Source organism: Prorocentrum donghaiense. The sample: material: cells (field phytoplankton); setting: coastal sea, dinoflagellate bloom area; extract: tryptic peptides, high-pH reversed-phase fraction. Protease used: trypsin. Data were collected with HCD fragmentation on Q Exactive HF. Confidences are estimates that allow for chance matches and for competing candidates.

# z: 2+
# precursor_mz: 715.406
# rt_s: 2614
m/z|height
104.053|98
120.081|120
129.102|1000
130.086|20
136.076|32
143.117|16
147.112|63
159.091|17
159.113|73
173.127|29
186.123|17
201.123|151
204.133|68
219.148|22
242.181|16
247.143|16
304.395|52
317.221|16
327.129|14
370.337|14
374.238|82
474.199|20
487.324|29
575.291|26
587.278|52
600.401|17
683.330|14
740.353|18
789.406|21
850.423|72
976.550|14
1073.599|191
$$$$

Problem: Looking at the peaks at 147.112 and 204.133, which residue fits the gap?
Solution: The difference is 57.021, which corresponds to glycine (G), residue mass 57.021.

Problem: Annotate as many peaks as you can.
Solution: imm F 120.081, y1-H2O+ 129.102, y1-NH3+ 130.086, y1+ 147.112, y2-H2O+ 186.123, a2+ 201.123, y2+ 204.133, y3+ 317.221, internal PDN 327.129, y4+ 374.238, internal PDNF 474.199, y5+ 487.324, internal PDNFL 587.278, y6+ 600.401, b6+ 683.330, y9+ 976.550, y10+ 1073.599

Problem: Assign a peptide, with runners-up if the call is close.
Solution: DIKPDNFLIGLGK (high)

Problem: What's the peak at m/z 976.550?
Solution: It is y9+ at m/z 976.550: the last 9 residues (DNFLIGLGK), charge 1+.

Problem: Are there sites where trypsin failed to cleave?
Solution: None.

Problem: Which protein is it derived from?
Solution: Casein kinase I (PCOR1329_LOCUS20076, A0ABN9RI83, Prorocentrum cordatum), residues 128 to 140.